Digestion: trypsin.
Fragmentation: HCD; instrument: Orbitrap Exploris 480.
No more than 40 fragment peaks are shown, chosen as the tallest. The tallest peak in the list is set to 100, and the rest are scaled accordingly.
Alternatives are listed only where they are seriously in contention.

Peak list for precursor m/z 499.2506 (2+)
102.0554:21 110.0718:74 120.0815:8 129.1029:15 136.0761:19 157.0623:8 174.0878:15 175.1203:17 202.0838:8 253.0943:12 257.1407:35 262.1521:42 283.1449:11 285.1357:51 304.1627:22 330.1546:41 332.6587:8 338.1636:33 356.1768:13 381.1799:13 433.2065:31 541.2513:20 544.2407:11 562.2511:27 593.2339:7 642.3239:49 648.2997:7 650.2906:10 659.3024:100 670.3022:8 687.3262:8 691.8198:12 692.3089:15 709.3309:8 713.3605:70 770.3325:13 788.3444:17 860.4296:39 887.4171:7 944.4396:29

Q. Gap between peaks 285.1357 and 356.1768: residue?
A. The residue mass of alanine (A) is 71.0371, which matches the gap of 71.0411.

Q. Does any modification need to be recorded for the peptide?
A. Negative.

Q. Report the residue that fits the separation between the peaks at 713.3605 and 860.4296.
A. A residue mass of 147.0684, that of phenylalanine (F), matches the observed gap of 147.0691.

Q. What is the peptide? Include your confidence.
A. HFAPPADSR - near certain

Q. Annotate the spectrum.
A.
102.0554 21 ?
110.0718 74 imm H
120.0815 8 imm F
129.1029 15 ?
136.0761 19 ?
157.0623 8 ?
174.0878 15 ?
175.1203 17 y1
202.0838 8 ?
253.0943 12 ?
257.1407 35 a2
262.1521 42 y2
283.1449 11 ?
285.1357 51 b2
304.1627 22 ?
330.1546 41 ?
332.6587 8 ?
338.1636 33 b3-H2O
356.1768 13 b3
381.1799 13 int(PPAD)
433.2065 31 ?
541.2513 20 ?
544.2407 11 ?
562.2511 27 ?
593.2339 7 ?
642.3239 49 y6
648.2997 7 ?
650.2906 10 ?
659.3024 100 ?
670.3022 8 ?
687.3262 8 ?
691.8198 12 ?
692.3089 15 ?
709.3309 8 ?
713.3605 70 y7
770.3325 13 ?
788.3444 17 ?
860.4296 39 y8
887.4171 7 ?
944.4396 29 ?
Probably co-isolated: NSVDHGVEPEEER, charge 3, m/z 499.56; its peaks: 202.08 [b2] | 304.16 [y2] | 433.21 [y3] | 562.25 [y4] | 659.30 [y5] | 709.33 [b7] | 788.34 [y6] | 887.42 [y7] | 944.44 [y8]